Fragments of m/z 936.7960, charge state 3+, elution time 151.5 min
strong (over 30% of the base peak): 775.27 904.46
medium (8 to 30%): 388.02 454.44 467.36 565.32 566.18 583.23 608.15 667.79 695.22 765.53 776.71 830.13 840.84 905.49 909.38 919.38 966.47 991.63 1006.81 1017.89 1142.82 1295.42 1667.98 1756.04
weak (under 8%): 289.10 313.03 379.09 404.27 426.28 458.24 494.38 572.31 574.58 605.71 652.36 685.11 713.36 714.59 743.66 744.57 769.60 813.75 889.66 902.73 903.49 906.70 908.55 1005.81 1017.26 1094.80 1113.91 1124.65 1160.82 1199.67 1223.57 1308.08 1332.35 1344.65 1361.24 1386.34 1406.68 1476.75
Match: VDARQDQTDIEMFELLEPIADGFR
Probability: 0.99
Modifications: none
Calculated mass: 2807.3436 Da
Error: +8.0 ppm
Explained intensity: 38%
Backbone bonds with an ion: 7 of 23
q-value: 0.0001
Source protein: Catalase-peroxidase 1 (katG1, Q7A978)
Stretches of unproven order: V1-I10, F13-E14, E17-I19, D21-R24
Peak annotations: 494.38 -> y4+, 565.32 -> y5+, 566.18 -> y10++, 695.22 -> y12-H2O++, 769.60 -> y13++, 775.27 -> y7+ or b13++, 904.46 -> y8+, 905.49 -> y8+ iso1, 1017.89 -> b17++ or y9+, 1124.65 -> b10-H2O+, 1142.82 -> b10+, 1406.68 -> y12+

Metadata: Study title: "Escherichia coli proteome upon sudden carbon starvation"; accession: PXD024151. The specimen is from Escherichia coli. Sample details: material: cells. Proteins were cut into peptides with trypsin. Run on LTQ Orbitrap Elite, fragmented with CID. Expect fragment mass errors of up to 0.5 m/z.